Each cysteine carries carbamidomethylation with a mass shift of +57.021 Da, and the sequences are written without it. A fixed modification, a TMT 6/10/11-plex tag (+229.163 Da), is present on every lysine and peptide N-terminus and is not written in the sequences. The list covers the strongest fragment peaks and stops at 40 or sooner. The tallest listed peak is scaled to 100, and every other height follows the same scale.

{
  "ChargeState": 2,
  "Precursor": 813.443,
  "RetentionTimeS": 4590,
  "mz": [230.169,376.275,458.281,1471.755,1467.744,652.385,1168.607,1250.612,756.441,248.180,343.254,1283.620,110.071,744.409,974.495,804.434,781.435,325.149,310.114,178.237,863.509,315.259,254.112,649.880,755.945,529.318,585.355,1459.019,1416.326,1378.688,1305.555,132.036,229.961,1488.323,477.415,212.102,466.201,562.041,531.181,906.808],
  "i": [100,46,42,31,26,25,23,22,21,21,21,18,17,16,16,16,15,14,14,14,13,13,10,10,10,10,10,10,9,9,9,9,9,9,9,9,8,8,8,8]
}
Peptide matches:
- IDASQTEFEK, probability 0.99
PTMs: only the fixed ones | Molecular formula: C66[13C]8H118N14[15N]2O24 | Theoretical neutral mass: 1624.8714 Da | Source protein: Protein transport protein Sec31A (SEC31A, A0ABI7YAX8) | Protein positions: 462-471 | Organism: Felis catus | Neutral mass: 1624.871 Da | Stretches of unproven order: S4-Q5, F8-E9
Annotated peaks: [(230.169, "whole tag"), (315.259, "a1"), (343.254, "b1"), (376.275, "y1"), (458.281, "b2"), (529.318, "b3"), (652.385, "y3"), (744.409, "b5"), (781.435, "y4"), (804.434, "parent-H2O²⁺"), (974.495, "b7"), (1168.607, "y8"), (1250.612, "b9"), (1283.620, "y9")]

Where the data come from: Species sampled: Felis catus. Sample details: material: kidney cortex. The proteins underwent trypsin digestion. The peptides were measured on Orbitrap Fusion Lumos.